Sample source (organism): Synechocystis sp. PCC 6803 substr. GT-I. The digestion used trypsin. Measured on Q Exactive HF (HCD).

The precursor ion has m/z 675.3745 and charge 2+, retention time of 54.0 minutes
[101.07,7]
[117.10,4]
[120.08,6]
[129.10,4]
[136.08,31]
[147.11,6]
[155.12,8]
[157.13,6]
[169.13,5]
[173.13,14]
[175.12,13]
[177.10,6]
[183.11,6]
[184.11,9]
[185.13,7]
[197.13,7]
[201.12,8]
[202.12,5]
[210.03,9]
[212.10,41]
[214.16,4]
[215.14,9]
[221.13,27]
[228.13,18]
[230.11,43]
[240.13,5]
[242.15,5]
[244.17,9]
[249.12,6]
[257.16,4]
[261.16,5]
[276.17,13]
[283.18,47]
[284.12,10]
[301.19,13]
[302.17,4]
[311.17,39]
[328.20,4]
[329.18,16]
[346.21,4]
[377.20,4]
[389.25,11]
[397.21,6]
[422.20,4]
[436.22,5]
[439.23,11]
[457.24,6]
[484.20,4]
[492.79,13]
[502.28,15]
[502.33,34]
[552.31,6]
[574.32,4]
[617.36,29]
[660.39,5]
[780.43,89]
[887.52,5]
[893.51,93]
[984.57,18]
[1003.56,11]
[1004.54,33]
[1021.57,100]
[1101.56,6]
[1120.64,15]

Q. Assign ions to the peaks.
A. 175.12: y1, 276.17: y2, 389.25: y3, 502.33: y4, 617.36: y5, 780.43: y6, 893.51: y7, 1021.57: y8, 1120.64: y9, 230.11: b3, 329.18: b4, 457.24: b5, 1003.56: y8-H2O, 1004.54: y8-NH3, 502.28: y8-H2O 2+, 212.10: b3-H2O, 311.17: b4-H2O, 439.23: b5-H2O, 552.31: b6-H2O, 101.07: a2, 202.12: a3, 301.19: a4, 173.13: internal TV-CO, 183.11: internal TV-H2O, 197.13: internal LT-H2O, 201.12: internal TV, 214.16: internal QL-CO, 215.14: internal LT, 228.13: internal VQ, 242.15: internal QL, 136.08: imm Y

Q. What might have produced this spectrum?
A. {"AGTVQLYDLLTR": "almost certain, 99%"}

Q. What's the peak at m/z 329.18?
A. Assignment for m/z 329.18: b4, i.e. the first 4 residues (AGTV), charge 1+.

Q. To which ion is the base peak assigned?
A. Peak m/z 1021.57 -> y8: the last 8 residues (QLYDLLTR), charge 1+.

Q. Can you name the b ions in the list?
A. b3, b4 and b5.

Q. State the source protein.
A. Hydrogenase subunit (hoxF, P74024), residues 468 to 479.